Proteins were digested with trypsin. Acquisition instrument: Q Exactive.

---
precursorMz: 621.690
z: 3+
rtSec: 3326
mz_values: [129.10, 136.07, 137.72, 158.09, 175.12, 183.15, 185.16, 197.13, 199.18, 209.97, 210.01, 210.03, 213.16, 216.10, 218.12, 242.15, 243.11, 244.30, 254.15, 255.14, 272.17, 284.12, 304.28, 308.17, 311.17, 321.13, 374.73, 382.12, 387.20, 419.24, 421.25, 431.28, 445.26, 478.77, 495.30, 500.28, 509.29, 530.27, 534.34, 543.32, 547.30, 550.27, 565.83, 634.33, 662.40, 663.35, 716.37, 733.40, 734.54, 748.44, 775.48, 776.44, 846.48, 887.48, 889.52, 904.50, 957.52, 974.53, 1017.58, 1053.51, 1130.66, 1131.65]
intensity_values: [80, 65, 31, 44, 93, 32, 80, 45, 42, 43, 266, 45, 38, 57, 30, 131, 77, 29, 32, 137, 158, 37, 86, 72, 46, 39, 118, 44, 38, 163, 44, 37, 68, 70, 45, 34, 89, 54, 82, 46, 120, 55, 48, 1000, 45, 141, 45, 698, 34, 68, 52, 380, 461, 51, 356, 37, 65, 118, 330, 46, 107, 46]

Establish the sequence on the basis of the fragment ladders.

From precursor m/z 621.690 and charge 3+, the neutral mass comes to 1862.048 Da.

Series: y; read from: C-terminus; start: water plus a proton (19.018):
y1 175.12: +156.10 = R
y2 272.17: +97.05 = P
y3 419.24: +147.07 = F
y4 547.30: +128.06 = Q
y5 634.33: +87.03 = S
y6 733.40: +99.07 = V
y7 846.48: +113.08 = L/I
y8 974.53: +128.05 = Q
End of the y ladder to MH+: 888.53 = a gap that this step does not resolve

With a proton (1.007) as the starting point, the b ladder from the N-terminus reads:
b(n) 243.11: +242.10 = maybe N + Q; order not shown
b(n) 550.27: +307.16 = a gap that this step does not resolve
b(n) 663.35: +113.08 = L/I
b(n) 776.44: +113.09 = L/I
b(n) 889.52: +113.08 = L/I
b(n) 1017.58: +128.06 = Q
b(n) 1130.66: +113.08 = L/I

What the steps support is (242.10 Da)(307.16 Da)LLLQLVSQFPR; they leave the rest open. Any L could be I.

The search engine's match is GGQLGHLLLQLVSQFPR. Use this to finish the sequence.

242.10 = GGQ (calculated 242.102)
307.16 = LGH (calculated 307.164)
The peptide's calculated mass is 1862.053 Da.

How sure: almost certain
Peak assignments: [(158.09, "y1-NH3"), (175.12, "y1"), (185.16, "int(LV-CO)"), (213.16, "int(LV)"), (216.10, "int(SQ)"), (242.15, "int(QL)"), (243.11, "b3"), (255.14, "y2-NH3"), (272.17, "y2"), (308.17, "int(LGH)"), (419.24, "y3"), (421.25, "int(LGHL)"), (445.26, "b9++"), (478.77, "y8-H2O++"), (500.28, "b10-H2O++"), (509.29, "b10++"), (530.27, "y4-NH3"), (547.30, "y4"), (550.27, "b6"), (565.83, "b11++"), (634.33, "y5"), (663.35, "b7"), (716.37, "y6-NH3"), (733.40, "y6"), (776.44, "b8"), (846.48, "y7"), (889.52, "b9"), (957.52, "y8-NH3"), (974.53, "y8"), (1017.58, "b10"), (1130.66, "b11")]